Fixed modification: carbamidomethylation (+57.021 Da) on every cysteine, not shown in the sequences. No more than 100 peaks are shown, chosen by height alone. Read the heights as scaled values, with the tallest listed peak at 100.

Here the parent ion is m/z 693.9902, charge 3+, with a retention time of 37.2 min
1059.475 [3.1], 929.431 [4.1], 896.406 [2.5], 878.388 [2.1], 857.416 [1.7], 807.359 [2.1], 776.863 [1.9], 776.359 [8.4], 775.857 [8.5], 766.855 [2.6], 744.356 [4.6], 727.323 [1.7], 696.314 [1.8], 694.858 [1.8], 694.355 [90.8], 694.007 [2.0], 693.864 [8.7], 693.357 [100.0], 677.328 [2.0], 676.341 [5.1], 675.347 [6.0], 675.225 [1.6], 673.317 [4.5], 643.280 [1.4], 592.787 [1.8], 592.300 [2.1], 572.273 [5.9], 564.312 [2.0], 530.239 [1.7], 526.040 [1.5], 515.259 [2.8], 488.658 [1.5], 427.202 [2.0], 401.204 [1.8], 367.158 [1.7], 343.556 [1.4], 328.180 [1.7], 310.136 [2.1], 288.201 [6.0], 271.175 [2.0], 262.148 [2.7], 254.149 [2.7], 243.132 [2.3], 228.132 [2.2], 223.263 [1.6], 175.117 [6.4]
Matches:
* ASLEEPPDGPSAGQATGPGEGR: highly likely
PTMs: none | Calculated mass: 2078.9505 Da | Error: -0.8 ppm | Matched intensity: 22% | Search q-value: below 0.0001 | Organism: Homo sapiens | Precursor neutral mass: 2078.949 Da | Order not fixed by the main ion series: A1-E4, P7-G9, P10-A12, G13-Q14, P18-G21
Peak assignments: 175.117: y1; 243.132: LE internal; 254.149: b3-H2O; 310.136: PPD internal; 367.158: PPDG internal; 401.204: b4; 515.259: y5; 530.239: b5; 572.273: y6; 592.787: y13(2+); 673.317: y7; 727.323: y16(2+); 744.356: y8; 766.855: y17-H2O(2+); 775.857: y17(2+); 776.359: y17(2+)+i; 776.863: y17(2+)+2i; 878.388: b9-H2O; 896.406: b9; 929.431: y10

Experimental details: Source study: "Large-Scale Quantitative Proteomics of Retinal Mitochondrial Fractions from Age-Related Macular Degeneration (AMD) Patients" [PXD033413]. The specimen is from Homo sapiens. The sample: material: retinal pigment epithelium, organelle-enriched fraction; clinical group: no AMD (Minnesota Grading System stage 1). Protein cleavage by trypsin. Spectra from Orbitrap Fusion Lumos.